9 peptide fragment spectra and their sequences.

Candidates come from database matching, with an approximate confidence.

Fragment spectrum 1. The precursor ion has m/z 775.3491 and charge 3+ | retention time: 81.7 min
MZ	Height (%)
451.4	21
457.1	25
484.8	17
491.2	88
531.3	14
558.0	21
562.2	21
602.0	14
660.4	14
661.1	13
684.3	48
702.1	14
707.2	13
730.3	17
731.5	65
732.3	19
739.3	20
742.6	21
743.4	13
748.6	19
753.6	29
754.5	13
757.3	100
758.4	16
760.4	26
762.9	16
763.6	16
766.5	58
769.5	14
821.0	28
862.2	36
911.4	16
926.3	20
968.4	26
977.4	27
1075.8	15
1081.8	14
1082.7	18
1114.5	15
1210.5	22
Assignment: [+304.2071]-DC[+45.9877]DVQGLEHDMEEINAR (prob. 99%)
Precursor mass error: +2.2 ppm
Annotation: [(558.0, "y9++"), (684.3, "b3"), (707.2, "y12++"), (731.5, "y6 or b10++"), (769.5, "precursor-H2O+++"), (821.0, "y14++"), (862.2, "b12++ or y7"), (911.4, "b5"), (926.3, "b13++"), (968.4, "b6"), (977.4, "y8"), (1075.8, "b16++"), (1114.5, "y9"), (1210.5, "b8")]

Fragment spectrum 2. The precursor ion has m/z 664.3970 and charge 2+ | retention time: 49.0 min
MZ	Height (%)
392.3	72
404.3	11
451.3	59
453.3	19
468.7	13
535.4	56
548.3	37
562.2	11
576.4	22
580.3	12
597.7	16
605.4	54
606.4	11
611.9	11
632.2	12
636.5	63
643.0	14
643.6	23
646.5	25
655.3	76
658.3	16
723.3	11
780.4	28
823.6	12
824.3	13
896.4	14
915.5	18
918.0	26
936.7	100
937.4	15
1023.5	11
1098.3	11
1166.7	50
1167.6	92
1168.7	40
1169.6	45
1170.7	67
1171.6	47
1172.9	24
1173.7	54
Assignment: [+304.2071]-SPSFGPK[+304.2071] (prob. 95%)
Precursor mass error: +0.1 ppm
Annotation: [(392.3, "b1"), (451.3, "y1"), (548.3, "y2 or a3"), (576.4, "b3"), (605.4, "y3"), (606.4, "y3 M+1"), (655.3, "precursor-H2O++"), (723.3, "b4"), (780.4, "b5"), (936.7, "y6")]

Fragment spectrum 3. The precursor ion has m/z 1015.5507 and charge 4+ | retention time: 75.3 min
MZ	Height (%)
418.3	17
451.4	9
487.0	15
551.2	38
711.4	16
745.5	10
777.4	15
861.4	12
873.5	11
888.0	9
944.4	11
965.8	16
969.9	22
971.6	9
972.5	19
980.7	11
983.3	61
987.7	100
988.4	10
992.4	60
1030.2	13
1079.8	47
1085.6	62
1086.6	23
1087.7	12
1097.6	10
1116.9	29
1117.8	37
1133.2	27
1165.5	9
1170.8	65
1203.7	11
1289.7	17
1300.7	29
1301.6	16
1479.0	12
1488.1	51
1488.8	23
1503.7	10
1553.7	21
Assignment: [+304.2071]-LPETQVLPGEIDETPLSK[+304.2071]PGHDLASMEDK[+304.2071] (prob. 90%)
Precursor mass error: +0.8 ppm
Annotation: [(418.3, "b1"), (451.4, "y1"), (487.0, "b6++"), (745.5, "b4"), (873.5, "b5"), (972.5, "b6"), (992.4, "y22+++"), (1030.2, "y23+++"), (1085.6, "b7"), (1086.6, "b7 M+1"), (1097.6, "y7"), (1165.5, "b27+++ or b8-NH3"), (1203.7, "b28+++"), (1289.7, "y18++"), (1479.0, "y22-H2O++"), (1488.1, "y22++"), (1503.7, "y11")]

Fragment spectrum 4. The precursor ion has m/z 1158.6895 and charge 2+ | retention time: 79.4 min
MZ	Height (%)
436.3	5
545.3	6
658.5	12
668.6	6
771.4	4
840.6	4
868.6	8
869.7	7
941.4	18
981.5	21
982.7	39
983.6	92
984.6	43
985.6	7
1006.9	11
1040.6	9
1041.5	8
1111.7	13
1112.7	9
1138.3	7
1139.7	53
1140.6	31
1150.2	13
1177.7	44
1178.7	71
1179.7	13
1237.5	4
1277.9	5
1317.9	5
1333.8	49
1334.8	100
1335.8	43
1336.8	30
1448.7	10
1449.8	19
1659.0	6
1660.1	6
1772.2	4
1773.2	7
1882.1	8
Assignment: [+304.2071]-MK[+304.2071]DGVPVPLIIAAGGGGR (prob. 99%)
Precursor mass error: -0.0 ppm
Annotation: [(436.3, "b1"), (545.3, "y7"), (658.5, "y8 or y15-H2O++"), (771.4, "y9"), (840.6, "a2"), (868.6, "b2"), (941.4, "y17++"), (981.5, "y11"), (983.6, "b3"), (984.6, "b3 M+1"), (1040.6, "b4"), (1111.7, "a5"), (1139.7, "b5"), (1140.6, "b5 M+1"), (1177.7, "y13"), (1317.9, "b7-H2O"), (1333.8, "y15"), (1448.7, "y16"), (1659.0, "b10"), (1660.1, "b10 M+1"), (1772.2, "b11")]

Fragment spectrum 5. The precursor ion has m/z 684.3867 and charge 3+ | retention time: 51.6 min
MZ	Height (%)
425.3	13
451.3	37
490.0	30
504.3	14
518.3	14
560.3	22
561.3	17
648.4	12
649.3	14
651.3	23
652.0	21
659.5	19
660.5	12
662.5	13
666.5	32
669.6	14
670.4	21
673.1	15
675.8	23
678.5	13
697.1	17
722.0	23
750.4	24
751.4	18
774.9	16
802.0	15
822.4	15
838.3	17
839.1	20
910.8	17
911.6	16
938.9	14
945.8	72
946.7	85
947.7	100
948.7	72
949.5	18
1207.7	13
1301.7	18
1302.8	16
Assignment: [+304.2071]-AAAMTPPEEELK[+304.2071]R (prob. 90%)
Precursor mass error: +0.2 ppm
Annotation: [(425.3, "y4++"), (490.0, "y5++"), (518.3, "b3"), (649.3, "b4"), (651.3, "y8++"), (666.5, "b10++"), (678.5, "precursor-H2O+++"), (750.4, "b5"), (838.3, "y12++"), (938.9, "b12++"), (1301.7, "y8"), (1302.8, "y8 M+1")]

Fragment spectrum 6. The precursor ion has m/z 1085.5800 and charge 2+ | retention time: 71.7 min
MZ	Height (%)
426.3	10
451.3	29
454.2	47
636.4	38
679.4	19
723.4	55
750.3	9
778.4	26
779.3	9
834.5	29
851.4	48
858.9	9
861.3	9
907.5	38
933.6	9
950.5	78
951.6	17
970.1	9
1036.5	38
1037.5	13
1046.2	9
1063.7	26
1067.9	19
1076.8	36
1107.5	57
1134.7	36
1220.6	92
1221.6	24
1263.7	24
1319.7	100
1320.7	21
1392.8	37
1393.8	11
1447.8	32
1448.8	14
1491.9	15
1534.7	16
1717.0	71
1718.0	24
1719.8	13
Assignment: [+304.2071]-C[+45.9877]PQVEEAIVQSGQK[+304.2071] (prob. 99%)
Precursor mass error: +1.6 ppm
Annotation: [(426.3, "a1"), (451.3, "y1"), (454.2, "b1"), (636.4, "y3"), (679.4, "b3"), (723.4, "y4"), (778.4, "b4"), (779.3, "b4 M+1"), (834.5, "y5-NH3"), (851.4, "y5"), (858.9, "y13++"), (907.5, "b5"), (933.6, "y6-NH3"), (950.5, "y6"), (951.6, "y6 M+1"), (1036.5, "b6"), (1037.5, "b6 M+1"), (1063.7, "y7"), (1076.8, "precursor-H2O++"), (1107.5, "b7"), (1134.7, "y8"), (1220.6, "b8"), (1221.6, "b8 M+1"), (1263.7, "y9"), (1319.7, "b9"), (1320.7, "b9 M+1"), (1392.8, "y10"), (1393.8, "y10 M+1"), (1447.8, "b10"), (1448.8, "b10 M+1"), (1491.9, "y11"), (1534.7, "b11"), (1717.0, "y13"), (1718.0, "y13 M+1"), (1719.8, "b13")]

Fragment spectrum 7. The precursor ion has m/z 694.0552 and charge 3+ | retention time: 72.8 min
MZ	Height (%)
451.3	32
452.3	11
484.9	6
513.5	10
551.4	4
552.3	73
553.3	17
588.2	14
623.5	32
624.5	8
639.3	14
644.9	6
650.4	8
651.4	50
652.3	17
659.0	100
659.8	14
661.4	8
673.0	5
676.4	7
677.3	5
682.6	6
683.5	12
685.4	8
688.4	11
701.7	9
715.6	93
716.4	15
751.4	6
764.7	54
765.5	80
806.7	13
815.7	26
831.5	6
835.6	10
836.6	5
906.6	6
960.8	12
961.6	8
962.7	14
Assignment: [+304.2071]-VQELGHGC[+45.9877]AALVTK[+304.2071] (prob. 99%)
Precursor mass error: -1.4 ppm
Annotation: [(451.3, "y1"), (452.3, "y1 M+1"), (484.9, "b6++"), (513.5, "b7++"), (552.3, "y2"), (553.3, "y2 M+1"), (588.2, "b8++"), (623.5, "b9++"), (644.9, "y10-H2O++"), (651.4, "y3"), (652.3, "y3 M+1"), (659.0, "b10++"), (661.4, "b3"), (688.4, "precursor-H2O+++"), (715.6, "b11++"), (764.7, "b12++ or y4"), (815.7, "b13++"), (831.5, "b5"), (835.6, "y5"), (836.6, "y5 M+1"), (906.6, "y6")]

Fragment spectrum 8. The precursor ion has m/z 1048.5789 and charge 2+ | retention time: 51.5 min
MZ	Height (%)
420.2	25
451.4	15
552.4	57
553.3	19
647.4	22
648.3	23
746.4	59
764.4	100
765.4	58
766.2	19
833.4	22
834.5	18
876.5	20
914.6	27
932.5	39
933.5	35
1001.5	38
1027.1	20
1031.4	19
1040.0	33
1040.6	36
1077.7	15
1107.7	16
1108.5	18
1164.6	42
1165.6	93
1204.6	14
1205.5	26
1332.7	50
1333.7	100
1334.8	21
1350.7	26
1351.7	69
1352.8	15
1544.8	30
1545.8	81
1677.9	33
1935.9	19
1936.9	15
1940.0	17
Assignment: [+304.2071]-DINVSVGSQQPDTK[+304.2071] (prob. 99%)
Precursor mass error: +1.2 ppm
Annotation: [(420.2, "b1"), (451.4, "y1"), (552.4, "y2"), (553.3, "y2 M+1"), (647.4, "b3"), (746.4, "b4"), (764.4, "y4"), (765.4, "y4 M+1"), (833.4, "b5"), (914.6, "b6-H2O"), (932.5, "b6"), (1040.0, "precursor-H2O++"), (1107.7, "y7"), (1164.6, "y8"), (1204.6, "b9"), (1332.7, "b10"), (1333.7, "y10-NH3"), (1334.8, "y10-NH3 M+1"), (1350.7, "y10"), (1544.8, "b12")]

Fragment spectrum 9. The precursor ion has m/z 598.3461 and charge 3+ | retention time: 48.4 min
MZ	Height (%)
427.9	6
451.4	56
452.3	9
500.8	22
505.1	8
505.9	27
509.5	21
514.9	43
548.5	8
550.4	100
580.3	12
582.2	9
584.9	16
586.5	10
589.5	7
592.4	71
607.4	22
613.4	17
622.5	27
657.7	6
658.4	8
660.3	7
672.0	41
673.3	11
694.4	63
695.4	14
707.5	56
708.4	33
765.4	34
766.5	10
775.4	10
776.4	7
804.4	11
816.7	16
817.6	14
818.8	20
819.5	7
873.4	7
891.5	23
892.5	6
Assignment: [+304.2071]-SPLAMSHASGVK[+304.2071] (prob. 99%)
Precursor mass error: +0.1 ppm
Annotation: [(451.4, "y1"), (452.3, "y1 M+1"), (505.9, "b7-H2O++"), (514.9, "b7++"), (550.4, "y2"), (584.9, "b9-H2O++"), (592.4, "precursor-H2O+++"), (607.4, "y3"), (613.4, "b10-H2O++"), (622.5, "b10++"), (672.0, "b11++"), (673.3, "b4"), (694.4, "y4"), (695.4, "y4 M+1"), (765.4, "y5"), (766.5, "y5 M+1"), (804.4, "b5"), (873.4, "b6-H2O"), (891.5, "b6"), (892.5, "b6 M+1")]

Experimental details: The sample was prepared from Homo sapiens. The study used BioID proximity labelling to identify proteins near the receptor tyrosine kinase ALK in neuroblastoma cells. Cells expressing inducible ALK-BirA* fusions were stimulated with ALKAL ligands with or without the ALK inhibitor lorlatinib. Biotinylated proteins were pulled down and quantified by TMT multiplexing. Streptavidin pull-down of biotinylated proteins, on-bead LysC/trypsin digestion, TMTpro 16-plex labelling, high-pH reversed-phase fractionation into 5 fractions; nanoLC C18 on Orbitrap Fusion Lumos, SPS-MS3 reporter quantitation. Recorded for this sample: strain: neuroblastoma cell line expressing inducible ALK-BirA*; material: cells; extract: streptavidin pull-down of biotinylated proteins. Enzymatic digestion was performed using trypsin. Instrument and fragmentation method: Orbitrap Fusion Lumos, CID. Fragment masses are of low resolution, good to about 0.5 m/z.